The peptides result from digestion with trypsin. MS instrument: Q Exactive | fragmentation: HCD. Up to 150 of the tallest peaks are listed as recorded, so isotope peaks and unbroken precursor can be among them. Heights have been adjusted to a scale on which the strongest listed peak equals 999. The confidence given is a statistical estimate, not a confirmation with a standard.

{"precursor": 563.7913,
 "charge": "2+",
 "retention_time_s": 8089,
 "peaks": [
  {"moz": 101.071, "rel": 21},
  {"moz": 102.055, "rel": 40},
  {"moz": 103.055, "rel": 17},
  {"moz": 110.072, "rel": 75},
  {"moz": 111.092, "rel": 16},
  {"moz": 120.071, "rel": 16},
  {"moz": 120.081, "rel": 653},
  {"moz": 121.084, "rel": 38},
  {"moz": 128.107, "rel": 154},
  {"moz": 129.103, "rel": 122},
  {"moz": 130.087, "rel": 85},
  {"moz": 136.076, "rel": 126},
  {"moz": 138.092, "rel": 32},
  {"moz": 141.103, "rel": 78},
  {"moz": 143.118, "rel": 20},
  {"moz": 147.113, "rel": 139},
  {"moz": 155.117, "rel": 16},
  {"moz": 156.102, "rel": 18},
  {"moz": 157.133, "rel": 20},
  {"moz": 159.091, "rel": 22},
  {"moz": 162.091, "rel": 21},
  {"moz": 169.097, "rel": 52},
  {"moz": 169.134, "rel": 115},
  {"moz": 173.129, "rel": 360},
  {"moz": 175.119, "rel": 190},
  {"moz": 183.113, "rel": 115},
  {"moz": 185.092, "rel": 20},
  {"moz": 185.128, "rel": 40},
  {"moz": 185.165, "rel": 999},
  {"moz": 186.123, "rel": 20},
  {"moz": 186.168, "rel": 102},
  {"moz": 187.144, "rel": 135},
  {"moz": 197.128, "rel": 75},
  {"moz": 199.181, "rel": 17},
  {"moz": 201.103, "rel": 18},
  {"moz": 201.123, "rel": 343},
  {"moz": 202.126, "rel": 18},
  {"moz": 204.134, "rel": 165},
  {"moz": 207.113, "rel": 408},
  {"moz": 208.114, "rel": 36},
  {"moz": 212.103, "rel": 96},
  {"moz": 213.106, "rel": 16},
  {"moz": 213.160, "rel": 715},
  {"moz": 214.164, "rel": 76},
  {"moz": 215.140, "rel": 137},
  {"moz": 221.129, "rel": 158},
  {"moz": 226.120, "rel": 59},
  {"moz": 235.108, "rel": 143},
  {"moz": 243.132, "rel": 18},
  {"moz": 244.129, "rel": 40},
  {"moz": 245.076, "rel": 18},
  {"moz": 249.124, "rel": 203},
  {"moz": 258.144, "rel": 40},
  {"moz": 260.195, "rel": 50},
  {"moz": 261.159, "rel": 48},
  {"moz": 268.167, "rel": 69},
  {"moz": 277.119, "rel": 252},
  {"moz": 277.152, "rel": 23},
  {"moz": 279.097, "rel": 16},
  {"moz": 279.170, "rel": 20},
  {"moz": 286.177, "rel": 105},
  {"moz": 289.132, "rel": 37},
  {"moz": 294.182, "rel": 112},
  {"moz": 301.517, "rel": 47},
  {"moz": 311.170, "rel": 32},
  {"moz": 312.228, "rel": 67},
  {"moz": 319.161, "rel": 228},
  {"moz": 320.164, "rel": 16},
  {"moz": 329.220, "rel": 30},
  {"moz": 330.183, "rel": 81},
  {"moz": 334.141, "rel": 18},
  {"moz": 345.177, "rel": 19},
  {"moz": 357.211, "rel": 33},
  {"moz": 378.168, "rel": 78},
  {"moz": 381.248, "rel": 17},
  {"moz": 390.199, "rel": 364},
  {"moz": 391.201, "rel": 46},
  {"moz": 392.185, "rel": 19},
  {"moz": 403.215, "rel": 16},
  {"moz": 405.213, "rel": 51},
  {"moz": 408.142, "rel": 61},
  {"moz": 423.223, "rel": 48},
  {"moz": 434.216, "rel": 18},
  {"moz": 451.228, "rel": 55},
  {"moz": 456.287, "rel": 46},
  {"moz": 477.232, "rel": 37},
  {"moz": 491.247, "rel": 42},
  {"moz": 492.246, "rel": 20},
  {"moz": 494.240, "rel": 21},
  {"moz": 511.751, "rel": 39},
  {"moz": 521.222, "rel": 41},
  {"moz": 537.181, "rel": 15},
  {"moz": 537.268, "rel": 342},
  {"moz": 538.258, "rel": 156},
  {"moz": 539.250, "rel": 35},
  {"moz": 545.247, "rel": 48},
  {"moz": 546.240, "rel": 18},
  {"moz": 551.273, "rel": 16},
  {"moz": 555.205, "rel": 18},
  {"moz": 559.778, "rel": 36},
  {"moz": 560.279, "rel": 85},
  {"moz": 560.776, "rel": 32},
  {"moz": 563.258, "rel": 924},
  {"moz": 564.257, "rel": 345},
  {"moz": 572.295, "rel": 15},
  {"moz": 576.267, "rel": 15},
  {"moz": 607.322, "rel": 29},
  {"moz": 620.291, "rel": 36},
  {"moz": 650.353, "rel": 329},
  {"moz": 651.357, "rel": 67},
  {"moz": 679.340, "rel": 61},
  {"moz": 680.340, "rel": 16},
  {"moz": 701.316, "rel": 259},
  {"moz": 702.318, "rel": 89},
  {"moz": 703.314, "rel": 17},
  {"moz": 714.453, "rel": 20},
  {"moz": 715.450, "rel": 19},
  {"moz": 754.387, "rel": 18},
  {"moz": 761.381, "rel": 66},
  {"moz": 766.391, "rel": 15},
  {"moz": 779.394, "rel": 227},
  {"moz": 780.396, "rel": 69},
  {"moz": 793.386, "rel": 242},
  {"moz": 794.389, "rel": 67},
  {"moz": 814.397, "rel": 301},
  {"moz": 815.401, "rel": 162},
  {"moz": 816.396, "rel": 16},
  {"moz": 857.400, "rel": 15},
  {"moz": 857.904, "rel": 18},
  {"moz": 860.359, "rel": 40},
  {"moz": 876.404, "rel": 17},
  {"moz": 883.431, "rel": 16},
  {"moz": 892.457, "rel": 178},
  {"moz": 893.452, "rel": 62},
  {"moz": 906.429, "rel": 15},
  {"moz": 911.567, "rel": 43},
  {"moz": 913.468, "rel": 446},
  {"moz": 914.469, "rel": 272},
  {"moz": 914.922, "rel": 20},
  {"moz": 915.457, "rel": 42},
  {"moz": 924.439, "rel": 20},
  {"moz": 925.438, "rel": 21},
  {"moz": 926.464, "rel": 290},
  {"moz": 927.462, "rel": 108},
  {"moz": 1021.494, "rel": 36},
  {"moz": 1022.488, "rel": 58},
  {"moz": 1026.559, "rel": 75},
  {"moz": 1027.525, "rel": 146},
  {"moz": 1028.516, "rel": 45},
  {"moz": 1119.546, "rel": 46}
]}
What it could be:
* VTFELFAD[Carbamidomethyl]K, 70%
* something unlisted, 30%
Annotation: [(147.113, "y1"), (319.161, "y2"), (390.199, "y3"), (537.268, "y4"), (650.353, "y5"), (779.394, "y6"), (926.464, "y7"), (201.123, "b2"), (477.232, "b4"), (129.103, "y1-H2O"), (130.087, "y1-NH3"), (761.381, "y6-H2O"), (183.113, "b2-H2O"), (330.183, "b3-H2O"), (173.129, "a2"), (378.168, "int. TFE"), (102.055, "immonium E"), (120.081, "immonium F"), (121.084, "immonium F 13C"), (202.126, "b2 13C"), (320.164, "y2 13C"), (391.201, "y3 13C"), (651.357, "y5 13C"), (780.396, "y6 13C"), (927.462, "y7 13C")]